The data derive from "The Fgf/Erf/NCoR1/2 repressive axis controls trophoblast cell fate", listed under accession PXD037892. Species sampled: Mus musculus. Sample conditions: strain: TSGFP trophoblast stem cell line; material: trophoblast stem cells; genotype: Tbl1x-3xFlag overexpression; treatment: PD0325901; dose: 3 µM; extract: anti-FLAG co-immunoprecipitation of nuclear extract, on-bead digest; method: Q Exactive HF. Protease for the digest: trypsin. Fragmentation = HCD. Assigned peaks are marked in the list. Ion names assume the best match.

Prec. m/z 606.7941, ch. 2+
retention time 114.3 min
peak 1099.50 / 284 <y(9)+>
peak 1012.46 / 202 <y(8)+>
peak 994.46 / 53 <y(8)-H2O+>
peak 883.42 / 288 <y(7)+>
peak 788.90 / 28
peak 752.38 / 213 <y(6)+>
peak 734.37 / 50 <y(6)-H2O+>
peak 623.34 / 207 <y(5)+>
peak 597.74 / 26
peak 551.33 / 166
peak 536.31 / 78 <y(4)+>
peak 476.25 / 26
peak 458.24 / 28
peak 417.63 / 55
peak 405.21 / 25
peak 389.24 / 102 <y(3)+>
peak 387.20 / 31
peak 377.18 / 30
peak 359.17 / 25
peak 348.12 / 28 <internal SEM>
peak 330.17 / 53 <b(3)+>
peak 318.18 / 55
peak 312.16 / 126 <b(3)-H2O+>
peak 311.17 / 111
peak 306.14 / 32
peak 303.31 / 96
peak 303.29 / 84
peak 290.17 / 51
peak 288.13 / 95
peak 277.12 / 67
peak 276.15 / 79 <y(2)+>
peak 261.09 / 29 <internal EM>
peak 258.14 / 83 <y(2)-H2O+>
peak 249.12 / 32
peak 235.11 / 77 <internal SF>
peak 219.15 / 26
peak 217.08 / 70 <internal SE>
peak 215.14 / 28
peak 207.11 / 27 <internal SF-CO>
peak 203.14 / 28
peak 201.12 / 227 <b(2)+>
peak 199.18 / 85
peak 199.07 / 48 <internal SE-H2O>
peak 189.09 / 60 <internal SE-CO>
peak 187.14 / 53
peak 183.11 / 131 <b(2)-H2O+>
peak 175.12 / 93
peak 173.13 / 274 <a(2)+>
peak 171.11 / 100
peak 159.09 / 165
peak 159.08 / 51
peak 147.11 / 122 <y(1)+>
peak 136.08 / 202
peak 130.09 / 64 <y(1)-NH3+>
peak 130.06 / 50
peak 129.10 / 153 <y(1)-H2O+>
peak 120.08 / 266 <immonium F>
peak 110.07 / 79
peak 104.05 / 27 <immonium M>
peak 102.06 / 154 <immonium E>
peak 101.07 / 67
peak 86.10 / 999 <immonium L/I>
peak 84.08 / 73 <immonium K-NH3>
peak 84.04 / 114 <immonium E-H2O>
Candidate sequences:
* LSEMESFLEK (0.99)
Modifications: none
Molecular formula: C53H85N11O19S
Precursor mass error: -0.6 ppm
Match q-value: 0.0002
Residues whose order the peaks leave open: none